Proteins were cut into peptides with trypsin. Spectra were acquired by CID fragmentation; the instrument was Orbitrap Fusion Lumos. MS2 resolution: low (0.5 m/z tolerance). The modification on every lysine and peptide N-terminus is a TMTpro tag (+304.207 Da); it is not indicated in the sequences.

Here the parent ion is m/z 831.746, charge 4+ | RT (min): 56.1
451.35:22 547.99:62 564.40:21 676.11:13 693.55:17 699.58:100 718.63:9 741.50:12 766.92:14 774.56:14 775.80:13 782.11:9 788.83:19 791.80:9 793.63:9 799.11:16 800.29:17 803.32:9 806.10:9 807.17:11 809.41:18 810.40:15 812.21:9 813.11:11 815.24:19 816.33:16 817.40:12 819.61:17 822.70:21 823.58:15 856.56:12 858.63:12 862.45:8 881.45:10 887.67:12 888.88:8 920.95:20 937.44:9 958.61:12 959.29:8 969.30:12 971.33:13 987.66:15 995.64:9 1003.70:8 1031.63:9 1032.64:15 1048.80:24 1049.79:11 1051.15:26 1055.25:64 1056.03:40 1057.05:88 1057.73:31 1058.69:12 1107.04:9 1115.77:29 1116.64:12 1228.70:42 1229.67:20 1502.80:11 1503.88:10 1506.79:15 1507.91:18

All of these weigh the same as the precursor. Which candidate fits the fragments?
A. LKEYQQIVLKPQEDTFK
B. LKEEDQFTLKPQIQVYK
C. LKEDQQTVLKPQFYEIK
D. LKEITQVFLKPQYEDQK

Best fit: C

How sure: confident
Peak assignments:
y1	451.35
b4^2+	547.99
y2	564.40
b6^2+	676.11
y3	693.55
b10^3+	699.58
a2 or y8-17^2+	822.70
y4	856.56
y9^2+	887.67
y10^2+	937.44
y11^2+	987.66
y5	1003.70
b10^2+	1048.80
y13^2+	1115.77
y7	1228.70
y7 isotope	1229.67